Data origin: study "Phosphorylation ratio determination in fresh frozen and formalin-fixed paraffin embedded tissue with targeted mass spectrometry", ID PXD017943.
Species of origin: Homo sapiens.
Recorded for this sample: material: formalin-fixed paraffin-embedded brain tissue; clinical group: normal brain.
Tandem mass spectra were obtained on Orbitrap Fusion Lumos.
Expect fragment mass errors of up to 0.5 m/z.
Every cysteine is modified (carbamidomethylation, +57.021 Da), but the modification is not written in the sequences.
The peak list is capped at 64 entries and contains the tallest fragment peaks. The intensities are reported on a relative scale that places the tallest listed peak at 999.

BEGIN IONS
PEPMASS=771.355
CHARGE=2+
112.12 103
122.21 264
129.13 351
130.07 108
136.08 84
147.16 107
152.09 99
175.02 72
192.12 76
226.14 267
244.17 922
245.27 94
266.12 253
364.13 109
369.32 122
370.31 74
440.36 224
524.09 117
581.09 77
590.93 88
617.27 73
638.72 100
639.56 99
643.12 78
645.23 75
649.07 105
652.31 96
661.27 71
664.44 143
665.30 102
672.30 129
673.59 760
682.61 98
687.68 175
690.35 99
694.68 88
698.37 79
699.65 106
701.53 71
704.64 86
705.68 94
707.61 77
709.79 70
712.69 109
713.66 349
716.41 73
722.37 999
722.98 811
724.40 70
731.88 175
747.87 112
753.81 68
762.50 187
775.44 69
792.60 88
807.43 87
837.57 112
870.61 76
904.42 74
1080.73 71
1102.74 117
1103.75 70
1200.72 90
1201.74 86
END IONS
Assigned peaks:
m/z 129.13: y1-H2O
m/z 147.16: y1
m/z 226.14: y2-H2O
m/z 244.17: y2
m/z 266.12: b3-H3PO4
m/z 364.13: b3
m/z 440.36: y4
m/z 652.31: b6-H3PO4
m/z 698.37: b12(2+)
m/z 722.37: precursor-H3PO4(2+)
m/z 762.50: precursor-H2O(2+)
m/z 775.44: y7-NH3
m/z 807.43: b7
m/z 837.57: b8-H3PO4
m/z 1080.73: y10-H3PO4
m/z 1200.72: b11-H3PO4
m/z 1201.74: b11-H3PO4 13C
Possible peptides:
#1 S(ph)PVEEKGKS(ph)PVPK (confidence 0.99)
PTMs: phosphorylation on S1 and phosphorylation on S9 | Formula: C61H106N16O26P2 | Calculated monoisotopic mass: 1540.6939 Da | Matched intensity: 40% | Protein match: Neurofilament medium polypeptide (NEFM, P07197) | Protein's organism: Homo sapiens | Measured neutral mass: 1540.695 Da